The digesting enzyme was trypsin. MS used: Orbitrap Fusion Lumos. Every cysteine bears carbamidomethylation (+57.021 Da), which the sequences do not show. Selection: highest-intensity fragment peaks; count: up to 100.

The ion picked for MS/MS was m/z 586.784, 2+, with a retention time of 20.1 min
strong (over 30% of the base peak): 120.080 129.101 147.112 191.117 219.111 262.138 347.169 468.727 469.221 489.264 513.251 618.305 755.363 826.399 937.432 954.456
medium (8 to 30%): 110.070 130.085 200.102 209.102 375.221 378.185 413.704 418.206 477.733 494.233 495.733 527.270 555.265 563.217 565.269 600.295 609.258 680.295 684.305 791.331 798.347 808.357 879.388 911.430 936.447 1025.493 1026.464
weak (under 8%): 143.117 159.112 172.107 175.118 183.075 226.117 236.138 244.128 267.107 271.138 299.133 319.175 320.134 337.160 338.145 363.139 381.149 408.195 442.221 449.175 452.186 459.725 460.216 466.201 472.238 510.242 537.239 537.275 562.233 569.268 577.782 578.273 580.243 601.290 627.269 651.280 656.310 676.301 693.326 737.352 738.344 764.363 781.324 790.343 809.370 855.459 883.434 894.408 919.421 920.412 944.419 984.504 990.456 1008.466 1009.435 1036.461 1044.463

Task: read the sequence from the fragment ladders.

The neutral mass is 1171.553 Da for the 2+ precursor at m/z 586.784.

y series, C-terminal residue first, counted from water plus a proton (19.018):
y1 147.112: +128.094 = K
y2 262.138: +115.026 = D
y3 375.221: +113.083 = L/I
y4 489.264: +114.043 = N
y5 618.305: +129.041 = E
y6 755.363: +137.058 = H
y7 826.399: +71.036 = A
y8 954.456: +128.057 = Q
y9 1025.493: +71.037 = A
Gap from the last y ion to MH+: 147.07 = F

In the b series, reading runs from the N-terminus and begins at a proton (1.007):
b2 219.111: +218.104 = perhaps A + F (order unknown)
b3 347.169: +128.058 = Q
b4 418.206: +71.037 = A
b5 555.265: +137.059 = H
b6 684.305: +129.040 = E
b7 798.347: +114.042 = N
b8 911.430: +113.083 = L/I
b9 1026.464: +115.034 = D
(MH+ - H2O) less the final b ion: 128.09 = K

The matching peptide is FAQAHENLDK; 1171.562 Da is its calculated mass. The steps do not tell L from I, so the letters chosen there are not shown by the ladders.

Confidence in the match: confident, 99%
Peak identities:
147.112	y1
262.138	y2
375.221	y3
489.264	y4
618.305	y5
755.363	y6
378.185	y6²⁺
826.399	y7
413.704	y7²⁺
954.456	y8
477.733	y8²⁺
1025.493	y9
513.251	y9²⁺
219.111	b2
347.169	b3
418.206	b4
555.265	b5
684.305	b6
798.347	b7
911.430	b8
1026.464	b9
129.101	y1-H2O
130.085	y1-NH3
244.128	y2-H2O
472.238	y4-NH3
600.295	y5-H2O
737.352	y6-H2O
738.344	y6-NH3
809.370	y7-NH3
936.447	y8-H2O
937.432	y8-NH3
468.727	y8-H2O²⁺
469.221	y8-NH3²⁺
781.324	b7-NH3
894.408	b8-NH3
1009.435	b9-NH3
191.117	a2
319.175	a3
527.270	a5
656.310	a6
883.434	a8
577.782	parent-H2O²⁺
578.273	parent-NH3²⁺
172.107	internal-AQ-CO
200.102	internal-AQ
209.102	internal-AH
267.107	internal-HE
271.138	internal-AQA
320.134	internal-AHE-H2O
337.160	internal-QAH
338.145	internal-AHE
363.139	internal-HEN-H2O
381.149	internal-HEN
408.195	internal-AQAH
452.186	internal-AHEN
466.201	internal-QAHE
494.233	internal-HENL
110.070	imm(H)
120.080	imm(F)